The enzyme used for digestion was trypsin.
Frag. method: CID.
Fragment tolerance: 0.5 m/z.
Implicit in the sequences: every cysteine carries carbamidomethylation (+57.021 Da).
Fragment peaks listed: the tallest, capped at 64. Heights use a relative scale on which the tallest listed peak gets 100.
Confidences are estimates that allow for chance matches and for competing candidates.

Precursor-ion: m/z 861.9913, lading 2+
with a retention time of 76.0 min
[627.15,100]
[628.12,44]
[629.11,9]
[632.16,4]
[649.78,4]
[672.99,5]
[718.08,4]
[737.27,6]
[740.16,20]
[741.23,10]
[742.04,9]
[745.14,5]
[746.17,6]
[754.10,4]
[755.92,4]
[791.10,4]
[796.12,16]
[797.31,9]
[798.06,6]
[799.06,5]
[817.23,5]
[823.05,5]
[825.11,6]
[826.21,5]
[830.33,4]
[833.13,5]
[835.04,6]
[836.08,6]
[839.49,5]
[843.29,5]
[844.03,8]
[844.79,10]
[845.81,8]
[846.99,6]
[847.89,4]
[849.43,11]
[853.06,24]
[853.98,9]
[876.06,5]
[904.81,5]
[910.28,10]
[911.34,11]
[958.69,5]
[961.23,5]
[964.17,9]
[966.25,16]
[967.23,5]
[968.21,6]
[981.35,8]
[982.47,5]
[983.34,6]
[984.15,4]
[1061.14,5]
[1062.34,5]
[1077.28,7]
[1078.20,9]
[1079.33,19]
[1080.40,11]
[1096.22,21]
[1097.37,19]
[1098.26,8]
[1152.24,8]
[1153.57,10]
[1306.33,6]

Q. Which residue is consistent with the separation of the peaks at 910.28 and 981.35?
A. The separation is 71.07, consistent with alanine (A) at residue mass 71.04.

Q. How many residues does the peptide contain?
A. Residues: 16.

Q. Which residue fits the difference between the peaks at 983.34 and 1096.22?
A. The gap amounts to 112.88; the matching residue is leucine or isoleucine (L/I) at residue mass 113.08.

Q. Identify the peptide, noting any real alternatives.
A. {"QTLDLGNAGLIPLEIR": "high"}

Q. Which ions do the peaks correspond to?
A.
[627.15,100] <y5>
[628.12,44] <?>
[629.11,9] <?>
[632.16,4] <?>
[649.78,4] <?>
[672.99,5] <?>
[718.08,4] <?>
[737.27,6] <?>
[740.16,20] <y6>
[741.23,10] <y6 isotope>
[742.04,9] <?>
[745.14,5] <?>
[746.17,6] <?>
[754.10,4] <?>
[755.92,4] <?>
[791.10,4] <?>
[796.12,16] <b8-NH3>
[797.31,9] <b8-NH3 isotope>
[798.06,6] <?>
[799.06,5] <?>
[817.23,5] <?>
[823.05,5] <?>
[825.11,6] <?>
[826.21,5] <?>
[830.33,4] <?>
[833.13,5] <?>
[835.04,6] <?>
[836.08,6] <?>
[839.49,5] <?>
[843.29,5] <?>
[844.03,8] <?>
[844.79,10] <?>
[845.81,8] <?>
[846.99,6] <?>
[847.89,4] <?>
[849.43,11] <?>
[853.06,24] <?>
[853.98,9] <?>
[876.06,5] <?>
[904.81,5] <?>
[910.28,10] <y8>
[911.34,11] <?>
[958.69,5] <?>
[961.23,5] <?>
[964.17,9] <?>
[966.25,16] <b10-NH3>
[967.23,5] <b10-NH3 isotope>
[968.21,6] <?>
[981.35,8] <y9>
[982.47,5] <y9 isotope>
[983.34,6] <b10>
[984.15,4] <b10 isotope>
[1061.14,5] <?>
[1062.34,5] <?>
[1077.28,7] <y10-H2O>
[1078.20,9] <b11-H2O or y10-NH3>
[1079.33,19] <b11-NH3>
[1080.40,11] <b11-NH3 isotope>
[1096.22,21] <b11>
[1097.37,19] <?>
[1098.26,8] <?>
[1152.24,8] <y11>
[1153.57,10] <?>
[1306.33,6] <b13>

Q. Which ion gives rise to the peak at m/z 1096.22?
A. Assignment for m/z 1096.22: b11, i.e. the first 11 residues (QTLDLGNAGLI), charge 1+.

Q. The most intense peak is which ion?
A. mz=627.15; ion=y5; description=the last 5 residues (PLEIR), charge 1+

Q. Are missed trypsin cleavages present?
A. Missed sites: 0.